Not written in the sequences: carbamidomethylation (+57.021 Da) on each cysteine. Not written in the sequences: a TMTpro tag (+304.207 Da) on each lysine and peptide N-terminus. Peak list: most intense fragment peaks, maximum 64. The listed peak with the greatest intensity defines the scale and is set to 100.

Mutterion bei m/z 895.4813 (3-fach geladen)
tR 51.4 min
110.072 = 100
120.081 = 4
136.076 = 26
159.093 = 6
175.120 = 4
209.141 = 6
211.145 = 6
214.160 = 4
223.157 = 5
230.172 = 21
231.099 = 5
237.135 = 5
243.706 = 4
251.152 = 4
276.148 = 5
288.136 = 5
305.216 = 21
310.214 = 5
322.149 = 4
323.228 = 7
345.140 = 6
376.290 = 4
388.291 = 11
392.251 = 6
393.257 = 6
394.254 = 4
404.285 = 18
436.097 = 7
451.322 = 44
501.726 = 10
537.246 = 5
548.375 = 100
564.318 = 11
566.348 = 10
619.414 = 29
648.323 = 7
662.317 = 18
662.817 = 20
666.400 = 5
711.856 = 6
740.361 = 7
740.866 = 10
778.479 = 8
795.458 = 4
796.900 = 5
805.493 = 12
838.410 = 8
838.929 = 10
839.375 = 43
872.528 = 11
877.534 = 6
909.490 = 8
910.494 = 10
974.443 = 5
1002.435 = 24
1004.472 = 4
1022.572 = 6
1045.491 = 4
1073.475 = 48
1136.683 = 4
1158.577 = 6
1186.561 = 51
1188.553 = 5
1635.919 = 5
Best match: VCCDYALHVGITWWAPK, probability 90%
Mods: only the fixed ones | Monoisotopic mass: 2683.3900 Da | Explained intensity: 74% | Bonds covered: 14 of 16 | Source protein: Dihydropyrimidinase-related protein 5 (Dpysl5, Q9EQF6)
Identified fragments: y1 451.322; y2 548.375; y3 619.414; y3 2+ 310.214; y4 805.493; b1 404.285; b2 564.318; b4 839.375; b5 1002.435; b6 1073.475; b7 1186.561; b8 2+ 662.317; b9 2+ 711.856; b10 2+ 740.361; b11 2+ 796.900; a1 376.290; a5 974.443; int HV-CO 209.141; int LH-CO 223.157; int HV 237.135; int LH 251.152; int TW 288.136; int CCD 436.097; imm. H 110.072; imm. Y 136.076; imm. W 159.093; tag ion 305.216; b8 2+ iso1 662.817; b10 2+ iso1 740.866

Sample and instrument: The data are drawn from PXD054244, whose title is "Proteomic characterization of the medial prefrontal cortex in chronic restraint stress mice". The sample is from Mus musculus. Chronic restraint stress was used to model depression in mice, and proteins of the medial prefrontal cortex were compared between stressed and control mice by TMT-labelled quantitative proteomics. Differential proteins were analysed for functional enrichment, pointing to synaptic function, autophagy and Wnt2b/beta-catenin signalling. Sample conditions: material: medial prefrontal cortex. Cleaved with trypsin. Instrument: Orbitrap Fusion Lumos.